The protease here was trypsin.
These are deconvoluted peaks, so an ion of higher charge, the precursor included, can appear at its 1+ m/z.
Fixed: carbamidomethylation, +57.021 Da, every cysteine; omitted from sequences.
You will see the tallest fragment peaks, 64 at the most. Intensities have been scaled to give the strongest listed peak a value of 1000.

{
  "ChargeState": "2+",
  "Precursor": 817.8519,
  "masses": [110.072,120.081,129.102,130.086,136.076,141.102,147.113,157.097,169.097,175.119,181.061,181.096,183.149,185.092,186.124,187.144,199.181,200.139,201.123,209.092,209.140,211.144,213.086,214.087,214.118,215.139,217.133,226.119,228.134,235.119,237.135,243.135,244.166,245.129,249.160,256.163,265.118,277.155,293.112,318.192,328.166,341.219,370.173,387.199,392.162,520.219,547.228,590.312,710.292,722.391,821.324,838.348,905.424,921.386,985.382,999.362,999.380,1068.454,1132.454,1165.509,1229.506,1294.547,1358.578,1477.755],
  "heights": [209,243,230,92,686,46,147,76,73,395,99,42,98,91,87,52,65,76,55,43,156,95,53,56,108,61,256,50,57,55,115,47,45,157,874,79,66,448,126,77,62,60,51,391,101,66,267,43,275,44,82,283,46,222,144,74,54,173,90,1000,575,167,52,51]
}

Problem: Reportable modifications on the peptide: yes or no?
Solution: Yes. The peptide carries the following: oxidation on M6.

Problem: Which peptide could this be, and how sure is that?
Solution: IYEPFM(+15.99)QYCPDR, probability 99%

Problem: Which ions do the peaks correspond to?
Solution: y1+ +R 175.119 | y3+ +PD 387.199 | y4+ +C 547.228 | y5+ +Y 710.292 | y6+ +Q 838.348 | y7+ +M(+15.99) 985.382 | y8+ +F 1132.454 | y9+ +P 1229.506 | b2+ +IY 277.155 | y3-NH3+ 370.173 | y6-NH3+ 821.324 | y7-CH4SO+ 921.386 | y8-CH4SO+ 1068.454 | y9-CH4SO+ 1165.509 | y10-CH4SO+ 1294.547 | a2+ 249.160 | int. PD-CO 185.092 | int. PD 213.086 | int. PF-CO 217.133 | int. PF 245.129 | int. YE-CO 265.118 | int. YE 293.112 | int. PFM(+15.99) 392.162 | int. PFM(+15.99)Q 520.219 | imm F 120.081 | imm Y 136.076